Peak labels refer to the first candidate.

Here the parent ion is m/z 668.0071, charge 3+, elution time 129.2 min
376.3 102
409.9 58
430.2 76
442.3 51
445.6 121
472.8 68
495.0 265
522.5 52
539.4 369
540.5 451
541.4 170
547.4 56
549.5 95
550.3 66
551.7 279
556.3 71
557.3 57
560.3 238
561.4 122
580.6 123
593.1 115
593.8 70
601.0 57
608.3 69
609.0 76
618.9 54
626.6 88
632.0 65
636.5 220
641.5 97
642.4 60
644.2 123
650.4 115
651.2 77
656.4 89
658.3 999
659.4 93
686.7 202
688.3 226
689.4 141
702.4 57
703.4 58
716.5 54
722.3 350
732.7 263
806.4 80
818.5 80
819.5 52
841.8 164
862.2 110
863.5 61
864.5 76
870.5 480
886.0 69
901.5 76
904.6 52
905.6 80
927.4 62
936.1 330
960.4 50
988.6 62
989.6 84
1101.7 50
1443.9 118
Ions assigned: 560.3 -> y6; 688.3 -> y8; 901.5 -> y10; 818.5 -> b5; 988.6 -> b7; 495.0 -> b7++; 1101.7 -> b8; 608.3 -> b9++; 658.3 -> b10++; 686.7 -> b11++; 722.3 -> b12++; 806.4 -> b14++; 841.8 -> b15++; 702.4 -> b4-NH3; 819.5 -> b5 13C
First choice: [+229.1629]-TNC[+57.0215]NVAVINVGAPAAGMN [90%]
Mods: a TMT 6/10/11-plex tag on the N-terminus and carbamidomethylation on C3; Error: +1.0 ppm; Precursor neutral mass: 2000.999 Da; Residues the ladder does not order: T1-V5, A6-V7, P13-A14, G16-N18

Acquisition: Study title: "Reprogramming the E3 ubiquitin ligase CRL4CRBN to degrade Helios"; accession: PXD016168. The specimen is from Homo sapiens. Sample details: run type: fraction series; strain: Jurkat; material: cells; health: T-cell acute lymphoblastic leukemia cell line; time: 4 hours; tmt channels: vehicle (DMSO) x3, ALV1 1 µM, ALV2 1 µM; fraction: 13. Digestion was done with trypsin. Instrument used: Orbitrap Fusion Lumos. Fragmentation used: CID. Fragments were measured at unit resolution, so match them within 0.5 m/z.